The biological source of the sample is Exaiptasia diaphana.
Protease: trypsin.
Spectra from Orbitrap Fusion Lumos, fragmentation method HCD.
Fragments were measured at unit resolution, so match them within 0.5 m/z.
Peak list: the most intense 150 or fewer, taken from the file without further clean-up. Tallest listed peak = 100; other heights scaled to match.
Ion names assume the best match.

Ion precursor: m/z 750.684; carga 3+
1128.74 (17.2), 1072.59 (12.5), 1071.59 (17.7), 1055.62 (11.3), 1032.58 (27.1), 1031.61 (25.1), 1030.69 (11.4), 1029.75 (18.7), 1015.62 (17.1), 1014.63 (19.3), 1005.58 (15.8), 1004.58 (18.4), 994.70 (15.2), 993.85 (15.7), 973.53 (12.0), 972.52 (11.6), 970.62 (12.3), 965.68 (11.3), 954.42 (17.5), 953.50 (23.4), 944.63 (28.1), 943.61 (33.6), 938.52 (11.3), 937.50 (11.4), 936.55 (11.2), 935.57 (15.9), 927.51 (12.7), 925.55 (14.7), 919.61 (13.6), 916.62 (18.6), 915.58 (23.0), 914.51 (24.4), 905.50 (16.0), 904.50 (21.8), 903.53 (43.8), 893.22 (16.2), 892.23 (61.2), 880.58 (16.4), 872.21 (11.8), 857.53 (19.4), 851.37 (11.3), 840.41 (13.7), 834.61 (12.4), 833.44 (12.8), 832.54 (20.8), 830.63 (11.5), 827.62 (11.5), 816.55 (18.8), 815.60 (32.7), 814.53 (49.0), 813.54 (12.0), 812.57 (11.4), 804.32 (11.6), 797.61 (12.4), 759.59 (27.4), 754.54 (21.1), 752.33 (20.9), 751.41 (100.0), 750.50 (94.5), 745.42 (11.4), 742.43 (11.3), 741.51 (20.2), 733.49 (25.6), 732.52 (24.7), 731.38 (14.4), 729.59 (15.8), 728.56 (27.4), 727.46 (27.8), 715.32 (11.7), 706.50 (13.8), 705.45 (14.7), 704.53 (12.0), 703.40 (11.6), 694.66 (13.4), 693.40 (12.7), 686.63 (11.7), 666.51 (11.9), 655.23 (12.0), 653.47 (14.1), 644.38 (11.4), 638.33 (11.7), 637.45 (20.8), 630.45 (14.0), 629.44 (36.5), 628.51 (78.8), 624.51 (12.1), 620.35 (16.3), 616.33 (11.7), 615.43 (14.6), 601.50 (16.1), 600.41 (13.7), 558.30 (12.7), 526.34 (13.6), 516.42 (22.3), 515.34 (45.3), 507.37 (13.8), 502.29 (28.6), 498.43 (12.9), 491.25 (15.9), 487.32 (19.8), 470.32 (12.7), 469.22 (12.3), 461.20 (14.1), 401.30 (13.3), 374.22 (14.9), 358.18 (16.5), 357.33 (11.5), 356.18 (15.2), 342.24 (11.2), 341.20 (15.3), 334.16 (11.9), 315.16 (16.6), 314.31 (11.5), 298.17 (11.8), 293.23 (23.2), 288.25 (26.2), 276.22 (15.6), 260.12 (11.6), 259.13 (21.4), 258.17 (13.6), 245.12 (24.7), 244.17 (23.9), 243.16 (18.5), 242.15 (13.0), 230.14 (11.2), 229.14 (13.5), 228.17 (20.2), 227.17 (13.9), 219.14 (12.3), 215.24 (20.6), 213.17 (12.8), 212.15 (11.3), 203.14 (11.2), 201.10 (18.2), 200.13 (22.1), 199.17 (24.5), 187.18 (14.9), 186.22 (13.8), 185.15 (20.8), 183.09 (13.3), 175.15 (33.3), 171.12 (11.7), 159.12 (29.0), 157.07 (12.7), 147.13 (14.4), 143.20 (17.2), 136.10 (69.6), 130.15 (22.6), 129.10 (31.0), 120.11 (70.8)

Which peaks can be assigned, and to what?
136.10 immonium Y
171.12 a2
175.15 y1
199.17 b2
244.17 y4^2+
288.25 y2
334.16 a3
470.32 y4-NH3
487.32 y4
491.25 b4
620.35 b5
637.45 y11^2+
715.32 b6-H2O
731.38 y6
733.49 b6
759.59 y13^2+
832.54 y7
833.44 y7 iso1
880.58 y15^2+
903.53 y8
904.50 y8 iso1
1031.61 y9

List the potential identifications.
  [-17.0265]-QSYEELEDELQATEDAKLR 0.99

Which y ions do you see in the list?
y1, y2, y4, y6, y7, y8, y9, y11, y13 and y15.

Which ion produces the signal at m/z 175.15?
Ion y1 is the peak at m/z 175.15: the last residue (R), charge 1+.

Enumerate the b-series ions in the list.
b2, b4, b5 and b6.

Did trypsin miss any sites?
1 in total, after K17.